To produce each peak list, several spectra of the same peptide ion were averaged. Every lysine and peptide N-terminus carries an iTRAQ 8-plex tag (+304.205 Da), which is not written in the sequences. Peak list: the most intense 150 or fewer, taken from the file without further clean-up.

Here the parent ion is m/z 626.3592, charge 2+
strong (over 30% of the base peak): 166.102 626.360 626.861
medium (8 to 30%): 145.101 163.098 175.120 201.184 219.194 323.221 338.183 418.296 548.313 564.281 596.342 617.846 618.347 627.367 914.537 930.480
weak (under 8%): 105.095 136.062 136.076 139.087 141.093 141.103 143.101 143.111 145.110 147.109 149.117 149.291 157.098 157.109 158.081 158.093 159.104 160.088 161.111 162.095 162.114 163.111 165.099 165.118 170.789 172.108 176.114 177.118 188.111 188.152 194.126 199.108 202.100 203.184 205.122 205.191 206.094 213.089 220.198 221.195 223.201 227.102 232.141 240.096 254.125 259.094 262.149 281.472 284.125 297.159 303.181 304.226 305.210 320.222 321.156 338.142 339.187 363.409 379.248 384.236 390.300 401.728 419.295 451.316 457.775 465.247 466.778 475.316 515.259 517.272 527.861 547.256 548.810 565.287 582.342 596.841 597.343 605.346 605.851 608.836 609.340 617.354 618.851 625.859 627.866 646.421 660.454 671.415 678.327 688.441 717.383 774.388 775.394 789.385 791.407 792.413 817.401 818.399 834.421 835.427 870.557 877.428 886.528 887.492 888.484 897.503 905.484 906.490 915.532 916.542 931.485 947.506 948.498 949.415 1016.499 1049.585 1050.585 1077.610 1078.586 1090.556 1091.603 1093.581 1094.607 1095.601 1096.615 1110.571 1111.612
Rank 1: LGGRPEYR
Confidence in the match: 0.99
Modified residues: only the fixed ones | Calculated mass: 1250.7038 Da | Matched intensity: 54% | Cleavages seen: 5 of 7 | Protein's organism: Escherichia coli
Matched peaks:
- y1, 175.12
- y2, 338.18
- y4, 564.28
- y7, 834.42
- b1, 418.30
- b2, 475.32
- b4, 688.44
- b6, 914.54
- b6^2+, 457.78
- b7, 1077.61
- y1-H2O, 157.11
- y1-NH3, 158.09
- y2-NH3, 321.16
- y4-NH3, 547.26
- y7-NH3, 817.40
- b4-NH3, 671.42
- b6-NH3, 897.50
- a1, 390.30
- a4, 660.45
- parent-H2O^2+, 617.35
- parent-NH3^2+, 617.85
- parent^2+, 626.36
- immonium Y, 136.08
- whole tag, 305.21
- y2 isotope, 339.19
- b1 isotope, 419.30
- y4 isotope, 565.29
- parent-NH3^2+ isotope, 618.35
- parent-NH3^2+ 2nd isotope, 618.85
- parent^2+ isotope, 626.86
- parent^2+ 2nd isotope, 627.37
- parent^2+ 3rd isotope, 627.87
- y7-NH3 isotope, 818.40
- y7 isotope, 835.43
- b6 isotope, 915.53
- b6 2nd isotope, 916.54

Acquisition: The sample is from Escherichia coli. Fragmented using HCD.